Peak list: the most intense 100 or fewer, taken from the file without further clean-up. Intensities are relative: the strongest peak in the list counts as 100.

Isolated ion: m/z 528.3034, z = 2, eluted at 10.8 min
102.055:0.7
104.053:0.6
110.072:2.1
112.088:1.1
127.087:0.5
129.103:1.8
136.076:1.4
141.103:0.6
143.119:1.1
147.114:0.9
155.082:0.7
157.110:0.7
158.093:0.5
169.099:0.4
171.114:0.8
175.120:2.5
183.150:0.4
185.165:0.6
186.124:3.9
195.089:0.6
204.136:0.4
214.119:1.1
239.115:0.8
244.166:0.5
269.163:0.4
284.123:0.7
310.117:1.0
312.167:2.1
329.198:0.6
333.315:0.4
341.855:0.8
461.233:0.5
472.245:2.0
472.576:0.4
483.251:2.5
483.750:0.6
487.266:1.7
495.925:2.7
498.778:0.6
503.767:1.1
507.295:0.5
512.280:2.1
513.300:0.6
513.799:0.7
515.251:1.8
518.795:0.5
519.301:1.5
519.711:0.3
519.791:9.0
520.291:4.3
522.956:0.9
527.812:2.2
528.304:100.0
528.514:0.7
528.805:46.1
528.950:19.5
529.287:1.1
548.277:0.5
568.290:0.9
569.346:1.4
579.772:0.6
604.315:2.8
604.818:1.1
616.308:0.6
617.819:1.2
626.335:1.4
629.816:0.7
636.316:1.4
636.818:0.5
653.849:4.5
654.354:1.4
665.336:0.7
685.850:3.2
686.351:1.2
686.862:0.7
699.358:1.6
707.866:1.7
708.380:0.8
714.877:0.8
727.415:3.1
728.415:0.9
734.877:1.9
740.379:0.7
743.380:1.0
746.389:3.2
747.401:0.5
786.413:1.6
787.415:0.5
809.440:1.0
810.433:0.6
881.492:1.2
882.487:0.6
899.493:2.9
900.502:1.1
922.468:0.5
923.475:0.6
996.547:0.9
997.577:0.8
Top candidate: RLAVEASPGR - near certain
Share of listed intensity explained: 64%; Bonds covered: 6 of 9; Protein match: Large ribosomal subunit protein bL9 (rplI, A0A1M6D412); Location: 34-43; Precursor neutral mass: 1054.592 Da; Order taken from the database: A3-V4, A6-S7, P8-G9
Assigned peaks: y1 (175.120); y3 (329.198); y5 (487.266); y6 (616.308); y8 (786.413); y9 (899.493); b5 (569.346); b7 (727.415); b9 (881.492); y1-H2O (157.110); y1-NH3 (158.093); y3-NH3 (312.167); parent-H2O++ (519.301); parent-NH3++ (519.791); parent++ (528.304); Imm-E (102.055); Imm-R-NH3 (112.088); parent-NH3++ 13C (520.291); parent++ 13C (528.805); b7 13C (728.415); y8 13C (787.415); y9 13C (900.502)

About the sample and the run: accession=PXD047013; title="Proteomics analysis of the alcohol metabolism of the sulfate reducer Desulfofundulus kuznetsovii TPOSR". Sample species: Desulfofundulus sp. TPOSR. Sample conditions: strain: TPOSR (DSM 110707); genome: GCF_011393055.1; material: cells; treatment: lactate (20 mM) as electron donor; time: mid-exponential phase. The protease here was trypsin. The instrument was Orbitrap Exploris 480, and the fragmentation method was HCD.